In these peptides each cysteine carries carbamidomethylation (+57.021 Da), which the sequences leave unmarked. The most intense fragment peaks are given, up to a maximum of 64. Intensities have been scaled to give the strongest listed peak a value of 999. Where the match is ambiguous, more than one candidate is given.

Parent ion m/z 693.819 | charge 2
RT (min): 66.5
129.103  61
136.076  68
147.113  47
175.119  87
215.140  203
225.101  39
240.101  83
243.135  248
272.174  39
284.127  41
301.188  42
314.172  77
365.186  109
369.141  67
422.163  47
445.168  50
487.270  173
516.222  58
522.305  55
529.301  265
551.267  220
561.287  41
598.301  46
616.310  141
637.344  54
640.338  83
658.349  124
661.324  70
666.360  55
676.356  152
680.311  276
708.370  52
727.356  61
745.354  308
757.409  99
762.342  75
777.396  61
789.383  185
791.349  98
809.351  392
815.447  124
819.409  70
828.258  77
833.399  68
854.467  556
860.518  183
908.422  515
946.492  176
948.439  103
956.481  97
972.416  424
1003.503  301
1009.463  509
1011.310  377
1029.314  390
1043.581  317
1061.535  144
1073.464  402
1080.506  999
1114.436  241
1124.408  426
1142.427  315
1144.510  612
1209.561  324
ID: IEATYEEWM(+15.99)AK, 99%
Mods: oxidation on M9; Formula: C62H91N13O21S; Explained intensity: 49%; Bonds covered: 8 of 10; From protein: p97 protein (BN1205_055600, B9QIN9); Position in protein: 240-250; Taxon: Toxoplasma gondii; Residues the ladder does not order: I1-E2, M9-A10
Peak assignments:
129.103  61 = y1-H2O
136.076  68 = imm. Y
147.113  47 = y1
175.119  87 = ?
215.140  203 = a2
225.101  39 = ?
240.101  83 = ?
243.135  248 = b2
272.174  39 = ?
284.127  41 = ?
301.188  42 = y3-CH4SO
314.172  77 = b3
365.186  109 = y3
369.141  67 = ?
422.163  47 = ?
445.168  50 = ?
487.270  173 = y4-CH4SO
516.222  58 = ?
522.305  55 = ?
529.301  265 = ?
551.267  220 = y4
561.287  41 = ?
598.301  46 = ?
616.310  141 = y5-CH4SO
637.344  54 = ?
640.338  83 = ?
658.349  124 = ?
661.324  70 = ?
666.360  55 = ?
676.356  152 = ?
680.311  276 = y5
708.370  52 = ?
727.356  61 = ?
745.354  308 = y6-CH4SO
757.409  99 = ?
762.342  75 = ?
777.396  61 = ?
789.383  185 = ?
791.349  98 = y6-H2O
809.351  392 = y6
815.447  124 = ?
819.409  70 = ?
828.258  77 = ?
833.399  68 = ?
854.467  556 = ?
860.518  183 = ?
908.422  515 = y7-CH4SO
946.492  176 = ?
948.439  103 = ?
956.481  97 = ?
972.416  424 = y7
1003.503  301 = ?
1009.463  509 = y8-CH4SO
1011.310  377 = ?
1029.314  390 = ?
1043.581  317 = ?
1061.535  144 = ?
1073.464  402 = y8
1080.506  999 = y9-CH4SO
1114.436  241 = ?
1124.408  426 = ?
1142.427  315 = ?
1144.510  612 = y9
1209.561  324 = ?

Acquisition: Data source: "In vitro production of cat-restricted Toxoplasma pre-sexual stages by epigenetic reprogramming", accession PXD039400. The study's record names Homo sapiens and Toxoplasma gondii RH. Experimental condition: strain: RH AP2XII-1 mAID / AP2XI-2 mAID; material: infected human foreskin fibroblast cells; genotype: AP2XII-1 and AP2XI-2 conditional double knockdown (auxin-inducible degron); treatment: indole-3-acetic acid (AP2 depletion); time: 48 h; medium: DMEM with 10% fetal bovine serum. Enzyme used for proteolysis: trypsin. Spectrometer: Q Exactive HF.